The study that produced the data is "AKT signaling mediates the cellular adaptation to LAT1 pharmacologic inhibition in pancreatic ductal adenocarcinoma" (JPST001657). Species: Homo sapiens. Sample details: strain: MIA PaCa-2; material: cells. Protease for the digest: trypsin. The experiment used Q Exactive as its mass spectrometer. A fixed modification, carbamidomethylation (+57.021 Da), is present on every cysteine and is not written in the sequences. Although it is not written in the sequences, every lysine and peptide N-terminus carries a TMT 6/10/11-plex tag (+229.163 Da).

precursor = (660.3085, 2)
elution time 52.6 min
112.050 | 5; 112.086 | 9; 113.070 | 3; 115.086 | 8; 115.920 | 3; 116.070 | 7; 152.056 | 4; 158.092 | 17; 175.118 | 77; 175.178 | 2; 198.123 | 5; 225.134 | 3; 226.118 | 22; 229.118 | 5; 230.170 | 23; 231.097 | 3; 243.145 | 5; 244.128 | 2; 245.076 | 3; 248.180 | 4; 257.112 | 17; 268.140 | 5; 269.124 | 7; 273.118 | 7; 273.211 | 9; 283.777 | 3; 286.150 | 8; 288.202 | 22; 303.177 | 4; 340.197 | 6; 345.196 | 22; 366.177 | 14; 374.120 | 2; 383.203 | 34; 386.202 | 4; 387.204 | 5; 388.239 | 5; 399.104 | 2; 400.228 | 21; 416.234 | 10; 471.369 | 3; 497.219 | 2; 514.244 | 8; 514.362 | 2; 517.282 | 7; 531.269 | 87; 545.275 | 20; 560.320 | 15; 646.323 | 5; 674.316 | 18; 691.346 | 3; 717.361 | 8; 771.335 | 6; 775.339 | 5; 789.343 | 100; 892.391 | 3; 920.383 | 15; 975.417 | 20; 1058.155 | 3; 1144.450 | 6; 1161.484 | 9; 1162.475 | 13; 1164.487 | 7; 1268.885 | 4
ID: DAEEDMPQR - firm, 99%
Calculated monoisotopic mass: 1318.6026 Da; Mass error: -0.1 ppm; Intensity explained: 71%; Backbone bonds with an ion: 8 of 8; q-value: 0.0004; Protein match: Mediator of DNA damage checkpoint protein 1 (MDC1, Q14676); Position in protein: 430-438; Observed mass: 1318.602 Da
Fragment matches:
112.050 | 5 (?); 112.086 | 9 (Imm-R-NH3); 113.070 | 3 (?); 115.086 | 8 (?); 115.920 | 3 (?); 116.070 | 7 (?); 152.056 | 4 (?); 158.092 | 17 (y1-NH3); 175.118 | 77 (y1); 175.178 | 2 (?); 198.123 | 5 (int PQ-CO); 225.134 | 3 (?); 226.118 | 22 (int PQ); 229.118 | 5 (?); 230.170 | 23 (intact tag); 231.097 | 3 (?); 243.145 | 5 (?); 244.128 | 2 (?); 245.076 | 3 (int ED); 248.180 | 4 (?); 257.112 | 17 (?); 268.140 | 5 (?); 269.124 | 7 (?); 273.118 | 7 (?); 273.211 | 9 (?); 283.777 | 3 (?); 286.150 | 8 (y2-NH3); 288.202 | 22 (?); 303.177 | 4 (y2); 340.197 | 6 (?); 345.196 | 22 (b1); 366.177 | 14 (?); 374.120 | 2 (int EED); 383.203 | 34 (y3-NH3); 386.202 | 4 (?); 387.204 | 5 (?); 388.239 | 5 (a2); 399.104 | 2 (?); 400.228 | 21 (y3); 416.234 | 10 (b2); 471.369 | 3 (?); 497.219 | 2 (?); 514.244 | 8 (y4-NH3); 514.362 | 2 (?); 517.282 | 7 (a3); 531.269 | 87 (y4); 545.275 | 20 (b3); 560.320 | 15 (?); 646.323 | 5 (a4); 674.316 | 18 (b4); 691.346 | 3 (?); 717.361 | 8 (?); 771.335 | 6 (b5-H2O); 775.339 | 5 (y6); 789.343 | 100 (b5); 892.391 | 3 (a6); 920.383 | 15 (b6); 975.417 | 20 (y8); 1058.155 | 3 (?); 1144.450 | 6 (?); 1161.484 | 9 (?); 1162.475 | 13 (?); 1164.487 | 7 (?); 1268.885 | 4 (?)